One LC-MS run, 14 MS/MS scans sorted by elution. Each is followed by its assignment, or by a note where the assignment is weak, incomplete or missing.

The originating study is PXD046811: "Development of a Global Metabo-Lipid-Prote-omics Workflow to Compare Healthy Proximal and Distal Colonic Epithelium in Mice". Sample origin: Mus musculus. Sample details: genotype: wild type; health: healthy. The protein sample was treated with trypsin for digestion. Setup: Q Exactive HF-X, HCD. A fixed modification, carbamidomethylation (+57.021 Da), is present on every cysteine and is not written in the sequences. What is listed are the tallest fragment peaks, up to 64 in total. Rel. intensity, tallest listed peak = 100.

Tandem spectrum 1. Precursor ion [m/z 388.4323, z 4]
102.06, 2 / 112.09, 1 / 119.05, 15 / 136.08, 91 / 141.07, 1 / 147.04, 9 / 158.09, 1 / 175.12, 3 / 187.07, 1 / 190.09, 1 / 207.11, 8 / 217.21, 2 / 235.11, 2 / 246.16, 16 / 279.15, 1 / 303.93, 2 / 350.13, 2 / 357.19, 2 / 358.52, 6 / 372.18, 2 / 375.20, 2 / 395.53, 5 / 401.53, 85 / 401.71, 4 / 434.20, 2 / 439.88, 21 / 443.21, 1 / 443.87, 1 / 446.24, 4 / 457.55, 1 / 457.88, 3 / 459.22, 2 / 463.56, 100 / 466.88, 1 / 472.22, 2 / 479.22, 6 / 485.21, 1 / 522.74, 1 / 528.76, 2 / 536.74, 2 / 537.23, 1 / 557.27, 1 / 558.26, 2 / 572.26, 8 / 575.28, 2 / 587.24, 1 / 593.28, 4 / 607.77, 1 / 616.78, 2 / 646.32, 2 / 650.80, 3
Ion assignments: none made
Best hit: not identified

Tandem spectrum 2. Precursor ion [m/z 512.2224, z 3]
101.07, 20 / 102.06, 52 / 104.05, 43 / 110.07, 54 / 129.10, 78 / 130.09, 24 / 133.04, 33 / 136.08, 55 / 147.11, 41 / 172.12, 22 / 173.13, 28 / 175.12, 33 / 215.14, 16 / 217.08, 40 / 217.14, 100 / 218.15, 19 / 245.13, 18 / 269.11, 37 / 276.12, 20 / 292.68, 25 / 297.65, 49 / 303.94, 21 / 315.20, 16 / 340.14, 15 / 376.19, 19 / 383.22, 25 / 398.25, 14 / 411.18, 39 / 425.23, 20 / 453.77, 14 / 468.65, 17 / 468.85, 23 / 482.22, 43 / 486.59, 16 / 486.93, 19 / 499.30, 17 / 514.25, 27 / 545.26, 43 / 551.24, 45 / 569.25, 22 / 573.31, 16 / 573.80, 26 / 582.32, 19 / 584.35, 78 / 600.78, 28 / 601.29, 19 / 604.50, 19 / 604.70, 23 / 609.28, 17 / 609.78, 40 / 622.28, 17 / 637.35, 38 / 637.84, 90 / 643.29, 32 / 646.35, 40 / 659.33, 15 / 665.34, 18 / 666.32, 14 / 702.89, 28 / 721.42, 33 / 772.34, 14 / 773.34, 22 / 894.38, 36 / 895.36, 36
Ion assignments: [(147.11, "y(1) +K"), (218.15, "y(2) +A"), (895.36, "y(7)"), (269.11, "b(2) +HM"), (340.14, "b(3) +A"), (411.18, "b(4) +A"), (482.22, "b(5) +A"), (569.25, "b(6) +S"), (129.10, "y(1)-H2O"), (130.09, "y(1)-NH3"), (551.24, "b(6)-H2O"), (276.12, "b(6)-H2O++"), (622.28, "b(7)-H2O"), (101.07, "imm Q"), (102.06, "imm E"), (104.05, "imm M"), (110.07, "imm H"), (133.04, "imm C(cam)"), (136.08, "imm Y")]
Best hit: HMAAASAECQN[Ammonia-loss]YAK [weak] / HMAAASAECQ[Ammonia-loss]NYAK [very weak]

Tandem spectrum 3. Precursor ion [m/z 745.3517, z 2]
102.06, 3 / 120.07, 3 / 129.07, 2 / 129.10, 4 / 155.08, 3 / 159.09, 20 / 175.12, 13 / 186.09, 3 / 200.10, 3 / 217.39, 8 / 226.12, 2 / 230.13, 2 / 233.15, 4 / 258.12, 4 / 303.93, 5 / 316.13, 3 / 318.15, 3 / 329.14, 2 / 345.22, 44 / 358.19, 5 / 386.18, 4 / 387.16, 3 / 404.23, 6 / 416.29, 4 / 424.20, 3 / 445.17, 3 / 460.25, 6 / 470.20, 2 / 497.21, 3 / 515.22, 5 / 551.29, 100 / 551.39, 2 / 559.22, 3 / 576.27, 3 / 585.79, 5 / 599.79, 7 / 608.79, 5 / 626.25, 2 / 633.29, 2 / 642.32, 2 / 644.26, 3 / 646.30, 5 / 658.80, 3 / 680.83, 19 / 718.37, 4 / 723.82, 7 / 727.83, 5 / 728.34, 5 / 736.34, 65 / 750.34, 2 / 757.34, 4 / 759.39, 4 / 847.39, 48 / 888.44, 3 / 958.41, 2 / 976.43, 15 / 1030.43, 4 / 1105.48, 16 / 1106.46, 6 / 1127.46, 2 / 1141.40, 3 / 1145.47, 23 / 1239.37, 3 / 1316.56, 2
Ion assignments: [(175.12, "y(1) +R"), (345.22, "y(3) +GL"), (460.25, "y(4) +D"), (646.30, "y(6) +GE"), (759.39, "y(7) +L"), (888.44, "y(8) +E"), (551.29, "y(10)++ +GR"), (608.79, "y(11)++ +N[Deamidated]"), (680.83, "y(13)++ +SG"), (1030.43, "b(10)"), (1145.47, "b(11) +D"), (599.79, "y(11)-H2O++"), (1127.46, "b(11)-H2O"), (102.06, "a(1)"), (736.34, "parent-H2O++")]
Best hit: ESGN[Deamidated]GRELGEDGLR [strong]
Mods: deamidation on N4; Intensity explained: 54%; Source protein: Aldehyde dehydrogenase X, mitochondrial (Aldh1b1, Q9CZS1)

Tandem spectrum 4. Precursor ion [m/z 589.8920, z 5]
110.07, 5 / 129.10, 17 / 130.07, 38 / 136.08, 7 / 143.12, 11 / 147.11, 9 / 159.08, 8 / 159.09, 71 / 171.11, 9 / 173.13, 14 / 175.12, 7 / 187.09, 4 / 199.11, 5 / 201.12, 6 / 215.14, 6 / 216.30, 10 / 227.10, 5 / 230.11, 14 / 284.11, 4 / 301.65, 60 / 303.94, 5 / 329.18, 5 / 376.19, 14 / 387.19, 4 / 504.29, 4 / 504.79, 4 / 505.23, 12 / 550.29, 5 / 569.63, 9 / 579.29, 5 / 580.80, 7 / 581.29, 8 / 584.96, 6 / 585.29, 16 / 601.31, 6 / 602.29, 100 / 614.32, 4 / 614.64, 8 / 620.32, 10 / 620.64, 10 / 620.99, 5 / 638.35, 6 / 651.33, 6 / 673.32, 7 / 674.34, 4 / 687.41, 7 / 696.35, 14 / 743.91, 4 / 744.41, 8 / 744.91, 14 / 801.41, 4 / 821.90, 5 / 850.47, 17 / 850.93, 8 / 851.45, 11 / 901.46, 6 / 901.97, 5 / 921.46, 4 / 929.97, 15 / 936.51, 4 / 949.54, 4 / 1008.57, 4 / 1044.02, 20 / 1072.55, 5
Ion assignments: [(175.12, "y(1) +R"), (376.19, "y(3) +SN"), (505.23, "y(4) +E"), (602.29, "y(5) +P"), (301.65, "y(5)++"), (673.32, "y(6) +A"), (801.41, "b(13)++"), (850.93, "b(14)++ +V"), (901.46, "b(15)++ +T"), (601.31, "b(15)+++"), (929.97, "b(16)++ +G"), (620.32, "b(16)+++"), (1044.02, "b(18)++ +ID"), (696.35, "b(18)+++"), (284.11, "b(2)-NH3"), (921.46, "b(16)-NH3++"), (143.12, "int. GI-CO"), (159.08, "int. TG"), (171.11, "int. GI"), (173.13, "int. VT-CO"), (199.11, "int. PE-CO"), (201.12, "int. VT"), (227.10, "int. PE"), (329.18, "int. QVT"), (387.19, "int. TGID"), (110.07, "imm H"), (159.09, "imm W")]
Best hit: WNKVHELKEHN[Deamidated]GQVTGIDWAPESNR [moderate]

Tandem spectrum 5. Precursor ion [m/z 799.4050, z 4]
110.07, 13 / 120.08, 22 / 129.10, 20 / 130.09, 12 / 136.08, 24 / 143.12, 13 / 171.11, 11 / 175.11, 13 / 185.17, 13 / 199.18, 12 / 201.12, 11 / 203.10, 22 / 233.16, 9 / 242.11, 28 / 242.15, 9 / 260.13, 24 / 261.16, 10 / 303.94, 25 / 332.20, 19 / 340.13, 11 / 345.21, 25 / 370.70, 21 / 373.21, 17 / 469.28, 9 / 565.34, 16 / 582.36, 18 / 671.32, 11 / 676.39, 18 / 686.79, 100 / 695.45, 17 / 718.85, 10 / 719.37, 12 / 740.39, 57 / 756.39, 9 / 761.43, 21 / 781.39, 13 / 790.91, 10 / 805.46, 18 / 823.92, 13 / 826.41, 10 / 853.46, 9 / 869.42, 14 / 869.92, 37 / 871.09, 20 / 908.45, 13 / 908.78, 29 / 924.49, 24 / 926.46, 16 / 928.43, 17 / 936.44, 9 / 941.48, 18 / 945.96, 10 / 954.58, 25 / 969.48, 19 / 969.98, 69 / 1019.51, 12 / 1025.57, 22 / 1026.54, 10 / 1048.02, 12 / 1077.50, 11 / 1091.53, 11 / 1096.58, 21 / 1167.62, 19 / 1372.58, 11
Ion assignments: [(740.39, "y(6)"), (370.70, "y(6)++"), (718.85, "y(12)++"), (823.92, "y(14)++ +PI"), (908.45, "y(25)+++"), (941.48, "y(26)+++ +V"), (203.10, "b(2) +TT"), (260.13, "b(3) +G"), (373.21, "b(4) +I"), (676.39, "y(6)-CH4SO"), (242.11, "b(3)-H2O"), (175.11, "a(2)"), (345.21, "a(4)"), (110.07, "imm H"), (136.08, "imm Y"), (908.78, "y(25)+++ iso1")]
Best hit: TTGIVLDSGDGVT[Dehydrated]HNVPIYEGYALPHAIM[Oxidation]R [very weak] / TTGIVLDS[Dehydrated]GDGVTHNVPIYEGYALPHAIM[Oxidation]R [very weak] / TTGIVLD[Dehydrated]SGDGVTHNVPIYEGYALPHAIM[Oxidation]R [very weak] / TTGIVLDSGD[Dehydrated]GVTHNVPIYEGYALPHAIM[Oxidation]R [very weak]

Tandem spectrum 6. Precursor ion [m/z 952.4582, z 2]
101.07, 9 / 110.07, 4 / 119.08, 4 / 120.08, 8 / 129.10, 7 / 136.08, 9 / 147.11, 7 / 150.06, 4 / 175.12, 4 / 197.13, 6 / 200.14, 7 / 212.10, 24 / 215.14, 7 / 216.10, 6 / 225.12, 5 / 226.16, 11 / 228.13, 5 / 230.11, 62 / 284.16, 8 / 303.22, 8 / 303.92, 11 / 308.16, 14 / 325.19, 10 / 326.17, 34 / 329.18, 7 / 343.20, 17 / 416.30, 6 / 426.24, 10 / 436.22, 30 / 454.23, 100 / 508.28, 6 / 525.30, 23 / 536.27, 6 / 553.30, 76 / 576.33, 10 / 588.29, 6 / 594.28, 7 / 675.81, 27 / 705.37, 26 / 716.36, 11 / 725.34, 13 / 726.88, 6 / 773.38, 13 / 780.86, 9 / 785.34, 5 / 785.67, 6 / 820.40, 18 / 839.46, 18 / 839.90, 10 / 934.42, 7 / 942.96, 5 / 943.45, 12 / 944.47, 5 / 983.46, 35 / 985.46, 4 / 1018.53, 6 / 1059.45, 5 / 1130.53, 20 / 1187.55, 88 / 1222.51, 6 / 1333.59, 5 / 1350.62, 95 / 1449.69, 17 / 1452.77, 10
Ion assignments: [(147.11, "y(1) +K"), (303.22, "y(2) +R"), (416.30, "y(3) +L"), (576.33, "y(4) +C"), (820.40, "y(6) +EN[Deamidated]"), (983.46, "y(7) +Y"), (129.10, "y(1)-H2O"), (773.38, "b(7)-NH3"), (101.07, "a(1)"), (943.45, "parent-H2O++"), (136.08, "imm Y")]
Best hit: QYISAVQMYEN[Deamidated]CLRK [moderate]

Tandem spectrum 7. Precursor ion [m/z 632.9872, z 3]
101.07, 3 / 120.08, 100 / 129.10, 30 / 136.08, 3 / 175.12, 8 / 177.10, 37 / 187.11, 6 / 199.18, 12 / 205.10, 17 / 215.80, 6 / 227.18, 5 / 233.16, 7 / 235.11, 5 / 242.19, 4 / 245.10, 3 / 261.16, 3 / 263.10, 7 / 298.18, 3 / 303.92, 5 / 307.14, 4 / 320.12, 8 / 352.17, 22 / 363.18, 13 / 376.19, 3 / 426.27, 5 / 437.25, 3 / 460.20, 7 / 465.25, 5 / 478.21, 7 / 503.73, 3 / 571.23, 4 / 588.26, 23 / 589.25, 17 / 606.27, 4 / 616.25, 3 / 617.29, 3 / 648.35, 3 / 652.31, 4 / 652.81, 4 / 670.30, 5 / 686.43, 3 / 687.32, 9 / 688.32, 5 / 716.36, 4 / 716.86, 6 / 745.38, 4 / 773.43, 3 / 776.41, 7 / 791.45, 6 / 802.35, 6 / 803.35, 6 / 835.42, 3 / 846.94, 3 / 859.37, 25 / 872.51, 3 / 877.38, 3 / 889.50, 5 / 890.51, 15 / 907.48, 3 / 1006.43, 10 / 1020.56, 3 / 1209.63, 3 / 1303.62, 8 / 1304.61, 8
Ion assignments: [(175.12, "y(1) +R"), (363.18, "y(3) +GM"), (478.21, "y(4) +D"), (589.25, "y(5) +Q[Ammonia-loss]"), (688.32, "y(6) +V"), (803.35, "y(7) +D"), (1304.61, "y(12)"), (652.81, "y(12)++"), (716.86, "y(13)++ +K"), (846.94, "y(15)++ +FI"), (205.10, "b(2) +GF"), (352.17, "b(3) +F"), (465.25, "b(4) +I"), (791.45, "b(7) +KPT"), (890.51, "b(8) +V"), (1209.63, "b(11) +FGD"), (460.20, "y(4)-H2O"), (571.23, "y(5)-H2O"), (670.30, "y(6)-H2O"), (773.43, "b(7)-H2O"), (872.51, "b(8)-H2O"), (437.25, "b(8)-NH3++"), (1020.56, "b(9)-NH3"), (177.10, "a(2)"), (233.16, "int. FI-CO"), (242.19, "int. IK"), (261.16, "int. FI"), (298.18, "int. PTV"), (320.12, "int. FGD"), (426.27, "int. KPTV"), (120.08, "imm F")]
Best hit: GFFIKPTVFGDVQ[Ammonia-loss]DGMR [very weak]

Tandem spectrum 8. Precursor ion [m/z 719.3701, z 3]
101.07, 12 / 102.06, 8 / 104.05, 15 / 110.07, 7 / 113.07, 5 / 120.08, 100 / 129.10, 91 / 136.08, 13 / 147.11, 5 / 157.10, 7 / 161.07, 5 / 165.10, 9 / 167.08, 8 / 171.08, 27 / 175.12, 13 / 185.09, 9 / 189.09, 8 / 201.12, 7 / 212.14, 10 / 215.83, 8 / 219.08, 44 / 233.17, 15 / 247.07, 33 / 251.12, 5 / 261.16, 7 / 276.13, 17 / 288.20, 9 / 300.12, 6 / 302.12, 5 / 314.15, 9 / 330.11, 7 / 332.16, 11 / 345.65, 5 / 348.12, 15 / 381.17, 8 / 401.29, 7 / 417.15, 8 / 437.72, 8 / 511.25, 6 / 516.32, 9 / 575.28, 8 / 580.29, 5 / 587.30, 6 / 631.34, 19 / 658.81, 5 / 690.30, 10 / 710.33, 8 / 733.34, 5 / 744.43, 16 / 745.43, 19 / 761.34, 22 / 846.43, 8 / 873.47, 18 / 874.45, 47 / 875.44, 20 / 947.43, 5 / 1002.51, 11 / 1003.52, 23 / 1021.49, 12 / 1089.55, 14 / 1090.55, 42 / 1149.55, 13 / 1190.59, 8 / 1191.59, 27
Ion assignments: [(175.12, "y(1) +R"), (690.30, "b(5)"), (345.65, "b(5)++"), (761.34, "b(6) +A"), (381.17, "b(6)++"), (437.72, "b(7)++ +I"), (1021.49, "b(8) +F"), (511.25, "b(8)++"), (1149.55, "b(9) +Q"), (575.28, "b(9)++"), (658.81, "b(11)-NH3++"), (733.34, "a(6)"), (314.15, "int. PSF-H2O"), (332.16, "int. PSF"), (101.07, "imm Q"), (102.06, "imm E"), (120.08, "imm F")]
Best hit: FRCPEAIFQPSFLGIESR isolated at M+2 [moderate]

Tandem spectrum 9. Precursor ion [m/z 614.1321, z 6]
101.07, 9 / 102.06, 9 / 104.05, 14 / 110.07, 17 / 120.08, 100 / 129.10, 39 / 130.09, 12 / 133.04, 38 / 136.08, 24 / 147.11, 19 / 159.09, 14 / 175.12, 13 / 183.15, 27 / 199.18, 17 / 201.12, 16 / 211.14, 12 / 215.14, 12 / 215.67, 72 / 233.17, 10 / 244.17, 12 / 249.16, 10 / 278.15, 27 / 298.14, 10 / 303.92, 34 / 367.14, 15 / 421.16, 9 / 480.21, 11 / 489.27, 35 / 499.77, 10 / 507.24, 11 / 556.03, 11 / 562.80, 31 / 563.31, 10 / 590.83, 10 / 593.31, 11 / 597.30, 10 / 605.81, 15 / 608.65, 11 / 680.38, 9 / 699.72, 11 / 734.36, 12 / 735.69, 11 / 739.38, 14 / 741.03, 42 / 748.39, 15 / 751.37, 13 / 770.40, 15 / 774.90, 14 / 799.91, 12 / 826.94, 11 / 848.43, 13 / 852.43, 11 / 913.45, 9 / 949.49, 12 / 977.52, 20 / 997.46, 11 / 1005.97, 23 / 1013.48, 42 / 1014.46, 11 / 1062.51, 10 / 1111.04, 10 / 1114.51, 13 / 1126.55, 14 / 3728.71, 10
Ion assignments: [(147.11, "y(1) +K"), (278.15, "y(2) +M"), (1005.97, "y(16)++"), (1062.51, "y(17)++ +L"), (1111.04, "y(18)++ +P"), (741.03, "y(18)+++"), (680.38, "b(6)"), (977.52, "b(9) +PAE"), (489.27, "b(9)++"), (562.80, "b(10)++ +F"), (129.10, "y(1)-H2O"), (130.09, "y(1)-NH3"), (739.38, "y(11)-NH3++"), (774.90, "y(12)-NH3++"), (997.46, "y(16)-NH3++"), (211.14, "b(2)-NH3"), (102.06, "imm E"), (104.05, "imm M"), (110.07, "imm H"), (120.08, "imm F"), (133.04, "imm C(cam)"), (136.08, "imm Y"), (159.09, "imm W")]
Best hit: VKAHIMPAEFSSCPLNSDEAVNKWLHFYEMK isolated at M+1 [strong]
Mods: only the fixed ones; Intensity explained: 47%; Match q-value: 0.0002

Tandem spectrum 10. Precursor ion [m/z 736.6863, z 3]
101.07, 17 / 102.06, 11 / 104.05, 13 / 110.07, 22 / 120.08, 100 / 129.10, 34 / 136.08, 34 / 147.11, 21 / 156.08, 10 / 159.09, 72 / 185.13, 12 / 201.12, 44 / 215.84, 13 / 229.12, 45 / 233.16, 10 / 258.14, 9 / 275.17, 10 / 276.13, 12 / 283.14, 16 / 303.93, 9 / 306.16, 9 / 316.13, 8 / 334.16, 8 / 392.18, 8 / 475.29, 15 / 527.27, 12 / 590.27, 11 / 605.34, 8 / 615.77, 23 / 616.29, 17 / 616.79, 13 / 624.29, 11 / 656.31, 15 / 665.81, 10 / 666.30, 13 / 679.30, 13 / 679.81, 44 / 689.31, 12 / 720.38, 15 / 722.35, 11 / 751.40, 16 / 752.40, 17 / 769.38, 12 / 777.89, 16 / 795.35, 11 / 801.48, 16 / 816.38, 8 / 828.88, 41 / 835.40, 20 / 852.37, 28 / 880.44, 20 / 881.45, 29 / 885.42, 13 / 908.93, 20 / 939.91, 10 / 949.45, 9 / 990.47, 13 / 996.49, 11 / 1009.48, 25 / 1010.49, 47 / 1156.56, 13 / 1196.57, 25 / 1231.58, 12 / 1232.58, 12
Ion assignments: [(527.27, "y(4)"), (656.31, "y(5) +E"), (769.38, "y(6) +I"), (1156.56, "y(9) +CNL"), (720.38, "y(12)++ +GII"), (777.89, "y(13)++ +N[Deamidated]"), (835.40, "y(14)++ +D"), (908.93, "y(15)++ +F"), (990.47, "y(16)++ +Y"), (229.12, "b(2) +VE"), (392.18, "b(3) +Y"), (201.12, "a(2)"), (101.07, "imm Q"), (102.06, "imm E"), (110.07, "imm H"), (120.08, "imm F"), (136.08, "imm Y")]
Best hit: VEYFDN[Deamidated]GIICNLIEHSQR [very strong]
Mods: deamidation on N6; Intensity explained: 34%; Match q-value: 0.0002; Source protein: Unconventional myosin-Ia (Myo1a, O88329)

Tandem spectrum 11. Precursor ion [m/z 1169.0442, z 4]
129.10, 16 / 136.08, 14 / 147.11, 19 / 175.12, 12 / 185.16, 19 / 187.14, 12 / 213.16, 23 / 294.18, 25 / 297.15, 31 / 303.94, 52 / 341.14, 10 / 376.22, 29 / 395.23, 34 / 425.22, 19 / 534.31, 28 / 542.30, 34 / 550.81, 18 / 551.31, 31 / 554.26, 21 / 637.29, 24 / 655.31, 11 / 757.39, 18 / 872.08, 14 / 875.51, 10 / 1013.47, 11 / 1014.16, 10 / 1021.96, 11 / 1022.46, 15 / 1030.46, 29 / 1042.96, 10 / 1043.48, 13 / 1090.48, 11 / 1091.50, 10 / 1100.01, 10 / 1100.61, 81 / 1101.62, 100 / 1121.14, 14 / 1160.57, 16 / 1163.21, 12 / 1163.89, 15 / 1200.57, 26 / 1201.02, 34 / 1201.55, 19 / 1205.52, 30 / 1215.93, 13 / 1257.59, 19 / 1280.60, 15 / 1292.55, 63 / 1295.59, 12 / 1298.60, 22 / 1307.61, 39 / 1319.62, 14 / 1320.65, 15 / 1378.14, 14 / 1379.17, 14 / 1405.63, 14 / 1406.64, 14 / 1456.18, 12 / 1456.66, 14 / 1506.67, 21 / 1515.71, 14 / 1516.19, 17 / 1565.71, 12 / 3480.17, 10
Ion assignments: [(147.11, "y(1) +K"), (294.18, "y(2) +F"), (395.23, "y(3) +T"), (542.30, "y(4) +F"), (757.39, "y(6) +SQ"), (1090.48, "y(8) +W[Dioxidation]D"), (1205.52, "y(9) +D"), (1292.55, "y(10) +S"), (1405.63, "y(11) +L"), (1506.67, "y(12) +T"), (1030.46, "y(17)++"), (1042.96, "b(18)++"), (1307.61, "b(23)++"), (872.08, "b(23)+++"), (1013.47, "b(27)+++"), (129.10, "y(1)-H2O"), (1021.96, "y(17)-NH3++"), (1298.60, "b(23)-H2O++"), (297.15, "int. PAQ"), (425.22, "int. PAQQ"), (554.26, "int. PAQQE"), (655.31, "int. PAQQET"), (136.08, "imm Y"), (1022.46, "y(17)-NH3++ iso1"), (1406.64, "y(11) iso1")]
Best hit: GLATFCLDKEALKDEYDDLSDLTPAQQETLSDW[Dioxidation]DSQFTFK [weak]

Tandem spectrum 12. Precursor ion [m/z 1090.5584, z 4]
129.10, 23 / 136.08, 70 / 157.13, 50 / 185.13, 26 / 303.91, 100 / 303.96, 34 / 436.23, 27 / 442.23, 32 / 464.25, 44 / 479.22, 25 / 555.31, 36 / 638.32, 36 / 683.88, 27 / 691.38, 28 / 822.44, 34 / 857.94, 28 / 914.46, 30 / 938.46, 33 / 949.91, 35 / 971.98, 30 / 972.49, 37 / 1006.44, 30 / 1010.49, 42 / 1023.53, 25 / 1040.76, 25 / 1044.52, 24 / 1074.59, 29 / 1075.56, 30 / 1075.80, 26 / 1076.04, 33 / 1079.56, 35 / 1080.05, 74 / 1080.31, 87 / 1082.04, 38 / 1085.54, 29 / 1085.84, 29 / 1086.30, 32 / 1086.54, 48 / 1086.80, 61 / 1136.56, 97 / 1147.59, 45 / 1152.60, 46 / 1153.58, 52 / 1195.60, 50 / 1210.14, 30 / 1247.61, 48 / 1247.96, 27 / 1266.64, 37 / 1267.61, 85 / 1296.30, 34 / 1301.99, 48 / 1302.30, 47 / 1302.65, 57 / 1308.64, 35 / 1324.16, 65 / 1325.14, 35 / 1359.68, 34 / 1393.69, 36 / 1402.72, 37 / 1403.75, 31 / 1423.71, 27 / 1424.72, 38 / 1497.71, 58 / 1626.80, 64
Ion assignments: [(436.23, "y(4)"), (691.38, "y(7) +ALA"), (1152.60, "y(21)++"), (1266.64, "y(23)++ +DL"), (1423.71, "y(26)++ +EAN"), (185.13, "b(2) +AI"), (683.88, "b(12)++"), (914.46, "b(16)++"), (971.98, "b(17)++ +D"), (1085.54, "b(28)+++"), (129.10, "y(1)-H2O"), (157.13, "a(2)"), (1086.30, "parent-NH3++++"), (136.08, "imm Y"), (1086.54, "parent-NH3++++ iso1"), (1086.80, "parent-NH3++++ iso2")]
Best hit: AITK[Carbamyl]YGVKPHDIFEANDLFENTNHTQVQSTLLALASMAK [very weak] / AITKYGVK[Carbamyl]PHDIFEANDLFENTNHTQVQSTLLALASMAK [very weak]

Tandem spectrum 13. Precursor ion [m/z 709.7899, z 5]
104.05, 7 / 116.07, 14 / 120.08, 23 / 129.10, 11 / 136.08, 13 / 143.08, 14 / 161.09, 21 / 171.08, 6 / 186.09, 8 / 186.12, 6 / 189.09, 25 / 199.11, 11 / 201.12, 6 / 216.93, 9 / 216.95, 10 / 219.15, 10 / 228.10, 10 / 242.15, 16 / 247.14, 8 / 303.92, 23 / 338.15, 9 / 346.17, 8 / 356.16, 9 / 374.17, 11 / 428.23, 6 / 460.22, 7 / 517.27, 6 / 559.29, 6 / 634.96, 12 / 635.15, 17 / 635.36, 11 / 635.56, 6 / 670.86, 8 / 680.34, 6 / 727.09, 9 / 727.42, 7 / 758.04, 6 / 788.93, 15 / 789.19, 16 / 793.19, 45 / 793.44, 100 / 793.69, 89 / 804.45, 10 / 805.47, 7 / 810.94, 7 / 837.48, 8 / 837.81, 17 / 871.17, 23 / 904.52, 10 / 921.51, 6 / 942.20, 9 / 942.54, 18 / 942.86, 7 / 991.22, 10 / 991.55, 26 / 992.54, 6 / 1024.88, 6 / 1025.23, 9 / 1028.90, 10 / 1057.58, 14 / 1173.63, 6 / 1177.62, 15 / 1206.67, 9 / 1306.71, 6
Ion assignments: [(837.48, "y(8)"), (727.09, "y(21)+++"), (804.45, "y(23)+++ +TM"), (871.17, "y(25)+++ +TV"), (942.20, "y(27)+++ +NV"), (991.22, "y(28)+++ +F"), (189.09, "b(2) +ST"), (374.17, "b(5) +GGA"), (129.10, "y(1)-H2O"), (171.08, "b(2)-H2O"), (228.10, "b(3)-H2O"), (356.16, "b(5)-H2O"), (161.09, "a(2)"), (346.17, "a(5)"), (186.09, "int. GGA"), (460.22, "int. PTFN"), (559.29, "int. PTFNV"), (104.05, "imm M"), (120.08, "imm F"), (942.54, "y(27)+++ iso1"), (991.55, "y(28)+++ iso1")]
Best hit: STGGAPTFNVTVTMTAKTLVLLMGKEGVHGGLINK isolated at M+2 [weak] / STGGAPTFNVTVTMTAKTLVLLMGKEGVHGGLIN[Deamidated]K isolated at M+1 [very weak]

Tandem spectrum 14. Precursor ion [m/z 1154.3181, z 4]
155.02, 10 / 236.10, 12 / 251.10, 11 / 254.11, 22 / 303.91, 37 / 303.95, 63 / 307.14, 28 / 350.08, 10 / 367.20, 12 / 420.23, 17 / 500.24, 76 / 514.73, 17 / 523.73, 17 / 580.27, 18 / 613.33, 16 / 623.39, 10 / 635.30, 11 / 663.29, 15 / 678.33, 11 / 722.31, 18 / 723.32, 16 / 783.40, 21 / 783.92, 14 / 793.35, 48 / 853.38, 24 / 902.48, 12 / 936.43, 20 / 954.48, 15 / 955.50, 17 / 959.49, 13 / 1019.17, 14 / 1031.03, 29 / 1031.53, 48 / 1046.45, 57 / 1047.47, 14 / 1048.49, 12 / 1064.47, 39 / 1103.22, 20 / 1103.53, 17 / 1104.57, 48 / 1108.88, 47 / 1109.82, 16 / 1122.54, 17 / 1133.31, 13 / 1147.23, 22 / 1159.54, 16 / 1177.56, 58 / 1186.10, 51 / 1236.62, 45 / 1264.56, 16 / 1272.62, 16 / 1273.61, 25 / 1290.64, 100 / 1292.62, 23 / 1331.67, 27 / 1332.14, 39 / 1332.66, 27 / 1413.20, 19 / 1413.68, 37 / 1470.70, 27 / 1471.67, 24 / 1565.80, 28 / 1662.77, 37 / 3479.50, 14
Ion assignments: [(307.14, "y(2) +CK"), (420.23, "y(3) +I"), (1565.80, "y(13)"), (783.40, "y(13)++"), (902.48, "y(15)++ +TH"), (1031.03, "y(18)++ +GSL"), (1104.57, "y(19)++ +F"), (1186.10, "y(20)++ +Y"), (1236.62, "y(21)++ +T"), (1331.67, "y(22)++ +W[Trp->Kynurenin]"), (1413.20, "y(23)++ +Y"), (1470.70, "y(24)++ +D"), (1108.88, "y(28)+++"), (678.33, "b(6)"), (793.35, "b(7) +D"), (1064.47, "b(10) +PSS"), (1177.56, "b(11) +L"), (1290.64, "b(12) +L"), (1046.45, "b(10)-H2O"), (1159.54, "b(11)-H2O"), (1272.62, "b(12)-H2O"), (1273.61, "b(12)-NH3"), (500.24, "int. PSSLD"), (722.31, "int. PFTNFD"), (1031.53, "y(18)++ iso1")]
Best hit: APFTNFDPSSLLPSSLDYW[Trp->Kynurenin]TYFGSLTHPPLHESVTWVICK [weak]